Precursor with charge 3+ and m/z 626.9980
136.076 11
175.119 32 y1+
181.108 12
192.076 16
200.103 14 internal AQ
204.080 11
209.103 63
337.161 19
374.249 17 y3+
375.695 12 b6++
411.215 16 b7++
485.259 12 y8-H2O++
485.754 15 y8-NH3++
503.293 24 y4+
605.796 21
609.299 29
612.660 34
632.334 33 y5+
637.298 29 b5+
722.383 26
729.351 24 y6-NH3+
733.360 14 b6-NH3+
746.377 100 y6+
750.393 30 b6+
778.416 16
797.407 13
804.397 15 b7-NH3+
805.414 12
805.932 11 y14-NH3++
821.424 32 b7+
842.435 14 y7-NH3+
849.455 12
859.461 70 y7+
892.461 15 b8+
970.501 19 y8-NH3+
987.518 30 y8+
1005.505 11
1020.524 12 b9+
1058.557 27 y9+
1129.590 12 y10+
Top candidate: [+43.0058]-AHQKELAAQLNEEAKR, 70%; alternatively AHQK[+43.0058]ELAAQLNEEAKR, 30%
The peaks do not settle the modification site.
Protein: FACT complex subunit SPT16 (SUPT16H, Q9Y5B9)
Residues: 476-491
Measured neutral mass: 1877.972 Da

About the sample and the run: The sample was obtained from Homo sapiens. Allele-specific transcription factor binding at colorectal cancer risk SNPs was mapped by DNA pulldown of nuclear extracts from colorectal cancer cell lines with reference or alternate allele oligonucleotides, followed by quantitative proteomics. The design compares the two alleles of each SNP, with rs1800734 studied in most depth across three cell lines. The sample: strain: LoVo. Protease used: trypsin. For these spectra the fragmentation method was HCD.